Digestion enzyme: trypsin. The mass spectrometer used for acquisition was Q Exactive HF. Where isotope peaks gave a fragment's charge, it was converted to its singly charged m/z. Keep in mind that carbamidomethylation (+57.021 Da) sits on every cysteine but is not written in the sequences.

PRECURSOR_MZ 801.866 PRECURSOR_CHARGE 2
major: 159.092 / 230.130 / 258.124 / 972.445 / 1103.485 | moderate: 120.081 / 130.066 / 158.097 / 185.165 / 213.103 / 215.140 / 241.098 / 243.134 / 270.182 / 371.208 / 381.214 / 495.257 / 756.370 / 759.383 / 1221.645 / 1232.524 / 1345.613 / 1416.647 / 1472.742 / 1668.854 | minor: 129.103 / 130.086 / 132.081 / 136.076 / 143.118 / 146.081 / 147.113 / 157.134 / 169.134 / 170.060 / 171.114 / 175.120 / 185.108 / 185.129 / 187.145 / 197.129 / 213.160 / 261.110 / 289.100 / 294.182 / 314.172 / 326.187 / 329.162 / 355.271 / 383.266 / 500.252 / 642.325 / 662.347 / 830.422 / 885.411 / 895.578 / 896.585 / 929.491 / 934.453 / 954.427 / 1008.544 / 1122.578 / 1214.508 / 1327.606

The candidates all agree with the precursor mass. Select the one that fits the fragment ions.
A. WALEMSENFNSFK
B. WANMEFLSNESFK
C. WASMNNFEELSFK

Answer: A
Series b and y, matched ions: 15 for A, 6 for B and 6 for C.

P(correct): 99%
Peak identities:
147.113,y1
294.182,y2
381.214,y3
495.257,y4
642.325,y5
756.370,y6
885.411,y7
972.445,y8
1103.485,y9
1232.524,y10
1345.613,y11
1416.647,y12
258.124,b2
371.208,b3
500.252,b4
129.103,y1-H2O
130.086,y1-NH3
954.427,y8-H2O
1214.508,y10-H2O
1327.606,y11-H2O
230.130,a2
157.134,int(AL-CO)
185.129,int(AL)
215.140,int(LE-CO)
243.134,int(LE)
314.172,int(ALE)
120.081,immonium F
159.092,immonium W